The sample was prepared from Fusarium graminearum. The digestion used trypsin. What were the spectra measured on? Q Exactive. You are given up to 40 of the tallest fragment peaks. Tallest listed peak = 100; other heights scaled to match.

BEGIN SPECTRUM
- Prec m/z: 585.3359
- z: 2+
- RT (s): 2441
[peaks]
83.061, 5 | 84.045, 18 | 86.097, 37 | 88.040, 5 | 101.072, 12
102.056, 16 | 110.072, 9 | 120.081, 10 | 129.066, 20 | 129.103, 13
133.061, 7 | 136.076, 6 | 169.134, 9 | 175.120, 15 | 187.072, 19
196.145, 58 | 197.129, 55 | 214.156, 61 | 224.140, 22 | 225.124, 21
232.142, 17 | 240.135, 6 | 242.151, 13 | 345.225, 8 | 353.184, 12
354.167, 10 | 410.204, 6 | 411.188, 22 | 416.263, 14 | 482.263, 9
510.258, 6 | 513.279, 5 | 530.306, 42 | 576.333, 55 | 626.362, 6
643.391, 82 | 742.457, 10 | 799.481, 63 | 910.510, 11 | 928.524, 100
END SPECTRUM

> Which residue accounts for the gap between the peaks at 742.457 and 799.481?
The distance between the peaks is 57.024, which fits the residue mass of glycine (G), 57.021.

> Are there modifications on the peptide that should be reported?
No, none to report.

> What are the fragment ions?
175.120	y1
232.142	y2
345.225	y3
416.263	y4
530.306	y5
643.391	y6
742.457	y7
799.481	y8
928.524	y9
242.151	b2
513.279	y5-NH3
626.362	y6-NH3
910.510	y9-H2O
224.140	b2-H2O
225.124	b2-NH3
353.184	b3-H2O
354.167	b3-NH3
410.204	b4-H2O
411.188	b4-NH3
510.258	b5-NH3
101.072	a1
214.156	a2
576.333	prec-H2O²⁺
187.072	int(EG)
84.045	imm E-H2O
86.097	imm L/I
102.056	imm E

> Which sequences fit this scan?
QIEGVINAIGR
Conf.: very high, 99%
Alternatives: nothing close

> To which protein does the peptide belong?
ATP-dependent RNA helicase DBP5 (DBP5, Q4HY71, Gibberella zeae), residues 161 to 171.

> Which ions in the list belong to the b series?
b2.